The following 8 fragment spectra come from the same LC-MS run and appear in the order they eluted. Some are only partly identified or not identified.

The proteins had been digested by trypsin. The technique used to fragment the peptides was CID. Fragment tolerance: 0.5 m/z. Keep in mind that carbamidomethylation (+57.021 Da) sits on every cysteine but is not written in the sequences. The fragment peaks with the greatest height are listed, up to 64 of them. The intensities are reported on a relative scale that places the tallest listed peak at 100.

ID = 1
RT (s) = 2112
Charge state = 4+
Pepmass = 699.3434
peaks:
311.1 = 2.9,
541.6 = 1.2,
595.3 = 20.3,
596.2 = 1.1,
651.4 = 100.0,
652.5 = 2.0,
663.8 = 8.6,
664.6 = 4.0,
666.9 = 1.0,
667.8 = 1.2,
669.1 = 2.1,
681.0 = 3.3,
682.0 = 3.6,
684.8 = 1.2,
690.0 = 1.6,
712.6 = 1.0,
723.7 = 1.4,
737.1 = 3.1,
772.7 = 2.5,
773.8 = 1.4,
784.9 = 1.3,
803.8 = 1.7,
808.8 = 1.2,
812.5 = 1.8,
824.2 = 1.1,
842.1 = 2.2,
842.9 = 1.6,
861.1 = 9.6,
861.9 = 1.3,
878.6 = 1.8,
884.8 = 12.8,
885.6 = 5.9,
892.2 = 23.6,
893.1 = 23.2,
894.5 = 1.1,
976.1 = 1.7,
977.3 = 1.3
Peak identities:
861.1: y26(3+)
884.8: y27(3+)
651.4: b21(3+)
Suggested sequence: AAAGDGPSASEKEPSAPATEKDLSPPN(deam)AK
Conf.: 25%
Alternative assignments: AAAGDGPSASEKEPSAPATEKDLSPPNAK selected as M+1 (15%)
Deamidation and a 13C precursor both add about 1 Da.

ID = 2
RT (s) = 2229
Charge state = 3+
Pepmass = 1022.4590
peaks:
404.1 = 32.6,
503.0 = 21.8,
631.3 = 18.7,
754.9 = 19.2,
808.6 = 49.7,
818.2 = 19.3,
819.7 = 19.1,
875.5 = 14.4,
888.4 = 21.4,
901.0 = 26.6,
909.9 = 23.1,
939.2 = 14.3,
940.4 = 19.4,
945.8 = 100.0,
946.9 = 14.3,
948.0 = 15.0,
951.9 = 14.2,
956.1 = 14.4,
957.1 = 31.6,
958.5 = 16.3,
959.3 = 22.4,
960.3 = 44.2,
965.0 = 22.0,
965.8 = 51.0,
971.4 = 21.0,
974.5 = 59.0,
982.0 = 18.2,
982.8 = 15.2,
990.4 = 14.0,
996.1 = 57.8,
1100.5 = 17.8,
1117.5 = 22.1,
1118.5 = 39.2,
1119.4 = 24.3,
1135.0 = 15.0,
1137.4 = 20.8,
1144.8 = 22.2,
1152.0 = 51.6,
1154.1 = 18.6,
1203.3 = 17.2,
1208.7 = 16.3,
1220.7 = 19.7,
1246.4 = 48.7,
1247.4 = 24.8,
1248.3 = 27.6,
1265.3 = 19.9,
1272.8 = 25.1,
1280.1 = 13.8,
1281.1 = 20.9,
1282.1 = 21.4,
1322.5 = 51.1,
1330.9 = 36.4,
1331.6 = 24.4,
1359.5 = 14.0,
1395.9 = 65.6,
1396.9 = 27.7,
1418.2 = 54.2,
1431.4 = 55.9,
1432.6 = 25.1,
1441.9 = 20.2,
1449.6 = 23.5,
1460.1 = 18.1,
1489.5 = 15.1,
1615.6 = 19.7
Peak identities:
404.1: y3
631.3: y6
888.4: y8
959.3: y9
1117.5: y11
1246.4: y12
1615.6: y16
808.6: y16(2+)
965.0: y19(2+)
945.8: y27(3+)
1449.6: b13
909.9: b17(2+)
974.5: b18(2+)
1330.9: b26(2+)
1395.9: b27(2+)
1100.5: y11-NH3
956.1: y19-H2O(2+)
818.2: b7-H2O
1118.5: b10-H2O
1208.7: b23-H2O(2+)
901.0: y18(2+) or b17-H2O(2+)
1119.4: b10-H2O iso1
1247.4: y12 iso1
Suggested sequence: ETPWHGQGQDQGQGPSQESAAEQGAVEKQ selected as M+1
Conf.: 55%
Alternative assignments: ETPWHGQGQ(deam)DQGQGPSQESAAEQGAVEKQ (15%); ETPWHGQ(deam)GQDQGQGPSQESAAEQGAVEKQ (10%)

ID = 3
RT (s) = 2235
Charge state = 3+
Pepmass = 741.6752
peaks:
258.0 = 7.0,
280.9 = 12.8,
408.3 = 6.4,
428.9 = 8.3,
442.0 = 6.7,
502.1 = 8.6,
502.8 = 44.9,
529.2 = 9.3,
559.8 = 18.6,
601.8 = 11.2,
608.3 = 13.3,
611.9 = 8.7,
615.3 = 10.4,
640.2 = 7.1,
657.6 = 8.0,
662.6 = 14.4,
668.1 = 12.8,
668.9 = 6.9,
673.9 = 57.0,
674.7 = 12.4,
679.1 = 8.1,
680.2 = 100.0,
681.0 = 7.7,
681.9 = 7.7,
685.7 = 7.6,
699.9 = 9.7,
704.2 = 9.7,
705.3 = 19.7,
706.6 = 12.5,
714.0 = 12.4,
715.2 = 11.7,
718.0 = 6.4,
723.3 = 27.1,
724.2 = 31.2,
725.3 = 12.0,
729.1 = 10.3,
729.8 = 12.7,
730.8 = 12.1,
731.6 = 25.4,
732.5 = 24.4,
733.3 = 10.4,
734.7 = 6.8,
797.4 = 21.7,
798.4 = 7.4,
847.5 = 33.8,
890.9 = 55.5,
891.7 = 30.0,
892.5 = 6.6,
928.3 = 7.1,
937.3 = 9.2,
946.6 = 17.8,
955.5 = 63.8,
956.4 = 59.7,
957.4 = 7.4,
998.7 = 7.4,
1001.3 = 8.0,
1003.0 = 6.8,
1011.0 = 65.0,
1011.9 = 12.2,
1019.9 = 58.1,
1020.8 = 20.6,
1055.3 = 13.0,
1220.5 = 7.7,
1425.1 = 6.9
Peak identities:
797.4: y13(2+)
1019.9: y17(2+)
680.2: y17(3+)
1055.3: y18(2+)
704.2: y18(3+)
442.0: b4
529.2: b5
1220.5: b11
668.1: b12(2+)
258.0: y2-H2O
1011.0: y17-H2O(2+)
601.8: b11-H2O(2+)
Suggested sequence: LAQESTMDTENDKQQ(deam)LNEK
Conf.: 35%
Alternative assignments: LAQESTMDTENDKQQLN(deam)EK (25%); LAQESTMDTENDKQ(deam)QLNEK (15%); LAQESTMDTENDKQQLNEK selected as M+1 (10%)

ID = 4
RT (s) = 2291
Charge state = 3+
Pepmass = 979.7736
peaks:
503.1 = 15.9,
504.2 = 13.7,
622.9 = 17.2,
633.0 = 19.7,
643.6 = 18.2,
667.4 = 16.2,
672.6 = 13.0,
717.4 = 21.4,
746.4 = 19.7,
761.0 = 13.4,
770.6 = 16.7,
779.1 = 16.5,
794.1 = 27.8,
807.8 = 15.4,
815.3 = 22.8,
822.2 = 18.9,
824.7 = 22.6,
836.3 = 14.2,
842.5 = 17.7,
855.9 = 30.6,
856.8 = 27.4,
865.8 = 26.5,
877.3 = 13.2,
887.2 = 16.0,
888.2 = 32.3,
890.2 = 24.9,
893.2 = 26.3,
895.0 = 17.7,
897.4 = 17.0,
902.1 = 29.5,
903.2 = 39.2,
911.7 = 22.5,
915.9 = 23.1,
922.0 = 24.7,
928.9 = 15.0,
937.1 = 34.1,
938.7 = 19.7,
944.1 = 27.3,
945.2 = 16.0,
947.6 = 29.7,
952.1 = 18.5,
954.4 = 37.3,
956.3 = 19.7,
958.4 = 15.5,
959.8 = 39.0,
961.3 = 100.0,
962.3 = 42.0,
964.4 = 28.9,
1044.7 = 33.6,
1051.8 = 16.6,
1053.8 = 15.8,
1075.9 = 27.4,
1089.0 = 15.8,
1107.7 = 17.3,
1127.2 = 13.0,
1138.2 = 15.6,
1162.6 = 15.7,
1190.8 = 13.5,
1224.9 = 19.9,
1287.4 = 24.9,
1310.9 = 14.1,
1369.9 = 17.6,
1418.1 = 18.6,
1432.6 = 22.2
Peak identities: none
Suggested sequence: none found

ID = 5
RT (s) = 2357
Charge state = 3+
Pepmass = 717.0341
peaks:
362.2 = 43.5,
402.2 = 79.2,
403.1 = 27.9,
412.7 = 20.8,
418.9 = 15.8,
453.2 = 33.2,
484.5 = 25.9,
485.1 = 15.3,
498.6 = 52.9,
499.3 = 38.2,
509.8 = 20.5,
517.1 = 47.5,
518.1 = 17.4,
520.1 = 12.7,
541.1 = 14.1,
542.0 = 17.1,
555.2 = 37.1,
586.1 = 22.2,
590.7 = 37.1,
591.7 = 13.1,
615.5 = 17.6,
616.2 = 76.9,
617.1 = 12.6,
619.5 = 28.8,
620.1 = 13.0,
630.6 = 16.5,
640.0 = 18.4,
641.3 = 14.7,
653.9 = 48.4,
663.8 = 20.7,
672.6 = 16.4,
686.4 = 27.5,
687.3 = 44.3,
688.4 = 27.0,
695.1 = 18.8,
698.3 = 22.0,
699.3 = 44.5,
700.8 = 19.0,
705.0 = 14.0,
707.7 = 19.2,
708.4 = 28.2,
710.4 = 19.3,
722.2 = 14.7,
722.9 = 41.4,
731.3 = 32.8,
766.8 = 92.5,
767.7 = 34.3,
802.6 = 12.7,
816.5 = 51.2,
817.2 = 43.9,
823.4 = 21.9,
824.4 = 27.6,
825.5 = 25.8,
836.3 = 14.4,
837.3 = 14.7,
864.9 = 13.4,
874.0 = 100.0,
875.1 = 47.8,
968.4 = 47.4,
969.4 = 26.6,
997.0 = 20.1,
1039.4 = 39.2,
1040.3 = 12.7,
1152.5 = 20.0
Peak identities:
402.2: y4
517.1: y5
616.2: y6
687.3: y7
824.4: y8
412.7: y8(2+)
968.4: y10
485.1: y10(2+)
1039.4: y11
520.1: y11(2+)
1152.5: y12
362.2: b6(2+)
836.3: b7
418.9: b7(2+)
555.2: b9(2+)
590.7: b10(2+)
619.5: b11(2+)
731.3: b13(2+)
766.8: b14(2+)
816.5: b15(2+)
874.0: b16(2+)
653.9: b12-H2O(2+)
864.9: b16-H2O(2+)
403.1: y4 iso1
518.1: y5 iso1
617.1: y6 iso1
969.4: y10 iso1
1040.3: y11 iso1
Suggested sequence: RINMAHLCIAGSHAVN(deam)GVAR selected as M+1
Conf.: 90%
Modifications: deamidation on N16; Calculated mass: 2147.0840 Da; Stretches of unproven order: R1-H6, G17-R20

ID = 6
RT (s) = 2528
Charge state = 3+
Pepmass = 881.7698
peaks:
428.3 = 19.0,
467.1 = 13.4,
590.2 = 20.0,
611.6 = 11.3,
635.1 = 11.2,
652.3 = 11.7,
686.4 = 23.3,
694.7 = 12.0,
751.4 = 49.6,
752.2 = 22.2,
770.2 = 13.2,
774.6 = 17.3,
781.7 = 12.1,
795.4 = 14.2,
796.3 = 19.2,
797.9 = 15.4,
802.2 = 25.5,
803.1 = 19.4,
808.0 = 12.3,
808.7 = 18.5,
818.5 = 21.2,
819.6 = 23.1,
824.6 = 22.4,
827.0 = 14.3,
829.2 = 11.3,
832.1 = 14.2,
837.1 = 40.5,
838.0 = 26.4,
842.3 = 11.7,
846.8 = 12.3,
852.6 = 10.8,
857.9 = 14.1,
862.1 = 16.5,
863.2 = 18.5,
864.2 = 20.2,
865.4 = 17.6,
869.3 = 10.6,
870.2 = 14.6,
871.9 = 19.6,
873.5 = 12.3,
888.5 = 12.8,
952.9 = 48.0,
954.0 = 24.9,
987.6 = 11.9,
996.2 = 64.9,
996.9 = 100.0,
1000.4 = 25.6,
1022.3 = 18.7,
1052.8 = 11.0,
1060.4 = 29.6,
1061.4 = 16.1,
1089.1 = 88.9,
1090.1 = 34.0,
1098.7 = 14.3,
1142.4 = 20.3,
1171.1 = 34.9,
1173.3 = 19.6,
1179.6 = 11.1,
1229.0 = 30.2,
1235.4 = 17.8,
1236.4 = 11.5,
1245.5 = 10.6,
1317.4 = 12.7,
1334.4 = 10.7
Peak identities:
796.3: y7
888.5: y17(2+)
952.9: y18(2+)
996.9: y19(2+)
1089.1: y21(2+)
467.1: b4
652.3: b6
1235.4: b24(2+)
1022.3: b10-H2O or y9
1171.1: y22(2+) or b23(2+)
Suggested sequence: TSDYGQSETATPALAQPQ(deam)PAKPVER
Conf.: 60%
Alternative assignments: TSDYGQSETATPALAQ(deam)PQPAKPVER (25%); TSDYGQ(deam)SETATPALAQPQPAKPVER (5%)
The fragments leave the site open.

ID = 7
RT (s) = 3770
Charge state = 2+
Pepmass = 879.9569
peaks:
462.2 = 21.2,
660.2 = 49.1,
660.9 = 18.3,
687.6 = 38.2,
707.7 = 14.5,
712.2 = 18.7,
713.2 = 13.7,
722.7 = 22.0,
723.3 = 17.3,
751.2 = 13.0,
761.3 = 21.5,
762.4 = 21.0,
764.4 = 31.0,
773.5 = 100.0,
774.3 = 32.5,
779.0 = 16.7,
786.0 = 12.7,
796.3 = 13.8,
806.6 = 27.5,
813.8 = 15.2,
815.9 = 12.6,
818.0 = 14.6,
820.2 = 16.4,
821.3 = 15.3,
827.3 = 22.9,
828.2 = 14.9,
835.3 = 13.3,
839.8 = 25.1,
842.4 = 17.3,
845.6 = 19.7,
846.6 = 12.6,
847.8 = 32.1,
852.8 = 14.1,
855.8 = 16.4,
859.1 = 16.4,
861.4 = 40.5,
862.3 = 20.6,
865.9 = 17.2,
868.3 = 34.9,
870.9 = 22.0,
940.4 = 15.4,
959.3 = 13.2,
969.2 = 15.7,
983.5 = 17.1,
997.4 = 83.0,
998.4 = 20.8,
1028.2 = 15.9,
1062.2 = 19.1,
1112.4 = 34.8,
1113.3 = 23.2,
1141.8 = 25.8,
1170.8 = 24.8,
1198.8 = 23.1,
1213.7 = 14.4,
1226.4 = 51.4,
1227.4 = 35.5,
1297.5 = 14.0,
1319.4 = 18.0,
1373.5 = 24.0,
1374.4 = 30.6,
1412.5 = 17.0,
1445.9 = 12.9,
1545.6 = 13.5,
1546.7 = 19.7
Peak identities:
462.2: y4
712.2: y6
827.3: y7
940.4: y8
997.4: y9
1112.4: y10
1226.4: y11
1373.5: y12
687.6: y12(2+)
722.7: y13(2+)
1545.6: y14
773.5: y14(2+)
761.3: b7
764.4: y14-H2O(2+)
828.2: y7 iso1
998.4: y9 iso1
1113.3: y10 iso1
1227.4: y11 iso1
Suggested sequence: VITAFNDGLN(deam)HLDSLK selected as M+1
Conf.: 85%
Modifications: deamidation on N10; Calculated mass: 1756.8996 Da; Stretches of unproven order: V1-I2, H11-L12, D13-K16

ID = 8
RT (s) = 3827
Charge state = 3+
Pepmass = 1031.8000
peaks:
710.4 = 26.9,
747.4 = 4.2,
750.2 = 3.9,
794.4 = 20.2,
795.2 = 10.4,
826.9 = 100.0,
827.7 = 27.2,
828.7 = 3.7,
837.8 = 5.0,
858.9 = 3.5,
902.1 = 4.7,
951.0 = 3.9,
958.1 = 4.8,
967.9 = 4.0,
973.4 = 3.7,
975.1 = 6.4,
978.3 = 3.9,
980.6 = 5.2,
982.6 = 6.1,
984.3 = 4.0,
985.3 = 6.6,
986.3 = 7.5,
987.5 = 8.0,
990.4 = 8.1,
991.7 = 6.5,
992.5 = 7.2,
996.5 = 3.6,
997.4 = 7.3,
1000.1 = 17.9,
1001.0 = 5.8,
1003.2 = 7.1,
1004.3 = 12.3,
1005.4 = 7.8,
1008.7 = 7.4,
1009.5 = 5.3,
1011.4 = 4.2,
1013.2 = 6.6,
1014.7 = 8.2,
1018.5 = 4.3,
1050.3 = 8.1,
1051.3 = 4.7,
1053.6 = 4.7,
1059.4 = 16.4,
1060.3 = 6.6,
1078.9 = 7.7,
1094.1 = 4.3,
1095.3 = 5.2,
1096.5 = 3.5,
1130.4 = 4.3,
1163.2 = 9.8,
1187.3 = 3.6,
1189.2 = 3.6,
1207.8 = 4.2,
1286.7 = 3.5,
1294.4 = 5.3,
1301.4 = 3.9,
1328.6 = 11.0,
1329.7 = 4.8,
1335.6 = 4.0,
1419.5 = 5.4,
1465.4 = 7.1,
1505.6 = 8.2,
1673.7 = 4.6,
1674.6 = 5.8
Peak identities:
1419.5: y14
710.4: y14(2+)
794.4: y16(2+)
1000.1: y21(2+)
1050.3: y22(2+)
1078.9: y23(2+)
1163.2: y25(2+)
1328.6: y28(2+)
1335.6: b14
1505.6: b16
Suggested sequence: TTYAPSFPAGTPGSGLPAPPADTCGEDGDASK selected as M+1
Conf.: 90%
Modifications: only the fixed ones; Calculated mass: 3091.3717 Da; Stretches of unproven order: T1-A4, P5-F7, P8-A9, P12-S14, G15-L16, P17-A18, P19-K32